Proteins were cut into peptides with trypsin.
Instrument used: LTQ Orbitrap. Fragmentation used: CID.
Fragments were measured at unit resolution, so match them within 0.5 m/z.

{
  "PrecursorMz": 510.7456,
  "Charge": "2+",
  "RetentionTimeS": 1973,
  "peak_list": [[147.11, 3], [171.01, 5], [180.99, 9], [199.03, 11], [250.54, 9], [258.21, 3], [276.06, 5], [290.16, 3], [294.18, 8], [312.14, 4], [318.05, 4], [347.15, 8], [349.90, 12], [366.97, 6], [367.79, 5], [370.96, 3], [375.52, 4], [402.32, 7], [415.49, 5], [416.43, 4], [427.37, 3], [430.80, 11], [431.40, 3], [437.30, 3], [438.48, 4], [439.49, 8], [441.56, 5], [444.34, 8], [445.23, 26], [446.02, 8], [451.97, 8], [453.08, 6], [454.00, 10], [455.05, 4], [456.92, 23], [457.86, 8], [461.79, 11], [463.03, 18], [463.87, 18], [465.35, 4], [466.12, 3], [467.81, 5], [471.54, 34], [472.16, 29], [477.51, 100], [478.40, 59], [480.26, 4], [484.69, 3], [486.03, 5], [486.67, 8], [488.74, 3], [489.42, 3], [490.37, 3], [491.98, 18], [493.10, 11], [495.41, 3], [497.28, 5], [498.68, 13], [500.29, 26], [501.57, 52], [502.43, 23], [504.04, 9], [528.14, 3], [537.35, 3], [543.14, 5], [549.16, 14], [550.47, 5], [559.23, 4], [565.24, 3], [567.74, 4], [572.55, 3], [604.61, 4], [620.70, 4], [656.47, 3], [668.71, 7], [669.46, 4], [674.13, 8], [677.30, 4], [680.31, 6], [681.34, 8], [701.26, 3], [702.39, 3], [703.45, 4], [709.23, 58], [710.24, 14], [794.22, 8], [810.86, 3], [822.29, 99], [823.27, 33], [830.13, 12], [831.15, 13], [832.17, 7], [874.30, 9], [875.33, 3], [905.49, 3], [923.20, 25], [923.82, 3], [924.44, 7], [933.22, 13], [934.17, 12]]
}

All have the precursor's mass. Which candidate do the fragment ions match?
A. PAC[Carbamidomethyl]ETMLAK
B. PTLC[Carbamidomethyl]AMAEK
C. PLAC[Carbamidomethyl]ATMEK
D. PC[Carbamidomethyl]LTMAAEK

The peptide is PTLC[Carbamidomethyl]AMAEK (B). Counting the matched b and y ions gives 7 for A, 15 for B, 6 for C and 11 for D.

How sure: 99%
Peak assignments: y1 (147.11), a2 (171.01), b2-H2O (180.99), b2 (199.03), y2 (276.06), b3-H2O (294.18), b3 (312.14), y3 (347.15), b4 (472.16), precursor-H2O++ (501.57), b5 (543.14), y5 (549.16), b6 (674.13), y6 (709.23), y6 iso1 (710.24), y7 (822.29), y7 iso1 (823.27), b8 (874.30), b8 iso1 (875.33)